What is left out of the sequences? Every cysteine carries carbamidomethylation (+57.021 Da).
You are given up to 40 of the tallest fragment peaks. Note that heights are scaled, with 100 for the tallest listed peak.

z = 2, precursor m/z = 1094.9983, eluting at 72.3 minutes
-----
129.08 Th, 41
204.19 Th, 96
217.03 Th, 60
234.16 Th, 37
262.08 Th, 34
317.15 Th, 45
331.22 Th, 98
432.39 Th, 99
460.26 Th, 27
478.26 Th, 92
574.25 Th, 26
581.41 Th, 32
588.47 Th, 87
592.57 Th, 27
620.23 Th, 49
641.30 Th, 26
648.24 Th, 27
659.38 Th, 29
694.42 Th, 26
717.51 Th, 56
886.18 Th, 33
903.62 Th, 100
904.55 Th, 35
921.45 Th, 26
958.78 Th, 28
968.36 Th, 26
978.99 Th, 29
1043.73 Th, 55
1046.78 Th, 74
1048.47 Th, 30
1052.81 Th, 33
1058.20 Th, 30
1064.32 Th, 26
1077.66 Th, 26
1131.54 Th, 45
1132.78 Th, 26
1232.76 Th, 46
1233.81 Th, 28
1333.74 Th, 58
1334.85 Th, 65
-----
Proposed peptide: SENFNTYTTDLGEEGVDLGK (secure, 99%)
Modified residues: none | Formula: C93H141N23O38 | Monoisotopic mass: 2187.9808 Da | Precursor error: +0.6 ppm | Observed mass: 2187.982 Da | Residues whose order the peaks leave open: S1-E2, T6-Y7, D10-L11, G12-E13, G15-V16, G19-K20
Marked peaks: 903.62 (y9), 432.39 (y4), 331.22 (b3), 204.19 (y2), 478.26 (b4), 588.47 (y6), 217.03 (b2), 1333.74 (y13), 717.51 (y7), 1232.76 (y12), 1131.54 (y11), 317.15 (y3), 129.08 (y1-H2O), 904.55 (y9 isotope), 1233.81 (y12 isotope), 592.57 (b5), 460.26 (b4-H2O), 574.25 (b5-H2O)

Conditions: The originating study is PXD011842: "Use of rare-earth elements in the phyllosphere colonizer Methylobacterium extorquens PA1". Sampled organism(s): Methylorubrum extorquens PA1. Conditions of this sample: strain: PA1; material: bacterial cells. The peptides come from proteins digested with trypsin. Fragmentation: HCD; instrument: Orbitrap Fusion. Low-resolution MS/MS; allow 0.5 m/z on fragment masses.